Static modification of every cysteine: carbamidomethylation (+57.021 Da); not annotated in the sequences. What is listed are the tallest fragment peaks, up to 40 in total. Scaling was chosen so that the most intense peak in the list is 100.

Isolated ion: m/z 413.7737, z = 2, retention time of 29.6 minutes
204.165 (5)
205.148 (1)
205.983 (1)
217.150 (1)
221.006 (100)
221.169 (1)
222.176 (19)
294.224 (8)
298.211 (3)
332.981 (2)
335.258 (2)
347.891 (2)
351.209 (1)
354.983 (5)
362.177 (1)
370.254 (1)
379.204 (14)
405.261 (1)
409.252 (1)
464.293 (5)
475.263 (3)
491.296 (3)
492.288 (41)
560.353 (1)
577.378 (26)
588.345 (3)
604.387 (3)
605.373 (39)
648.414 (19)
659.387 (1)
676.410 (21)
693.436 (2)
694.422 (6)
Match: R(+6)SELIAK(+4) - 99%
Modifications: a heavy SILAC label on R1 and a SILAC label on K7; Molecular formula: C29[13C]6H61[2H]4N11O11; Calculated monoisotopic mass: 825.5317 Da; Share of listed intensity explained: 60%; Bonds covered: 4 of 6; Observed mass: 825.533 Da; Residues whose order the peaks leave open: R1-E3
Fragment matches: 222.176 -> y2+, 335.258 -> y3+, 379.204 -> b3+, 492.288 -> b4+, 605.373 -> b5+, 676.410 -> b6+, 204.165 -> y2-H2O+, 205.148 -> y2-NH3+, 362.177 -> b3-NH3+, 475.263 -> b4-NH3+, 588.345 -> b5-NH3+, 659.387 -> b6-NH3+, 351.209 -> a3+, 464.293 -> a4+, 577.378 -> a5+, 648.414 -> a6+, 405.261 -> precursor-NH3++, 298.211 -> int(LIA)

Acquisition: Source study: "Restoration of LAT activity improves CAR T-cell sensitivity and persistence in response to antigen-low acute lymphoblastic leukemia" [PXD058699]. The origin of the sample is Homo sapiens. Conditions of this sample: strain: Jurkat (CD22BBz CAR clone) co-incubated with NALM6; material: cells; time: 15 min co-incubation; extract: phosphopeptides (TiO2 and Fe-NTA enrichment); fraction: high pH fraction 11. Digest: trypsin. The measurements used Q Exactive HF-X as the mass spectrometer and HCD for fragmentation.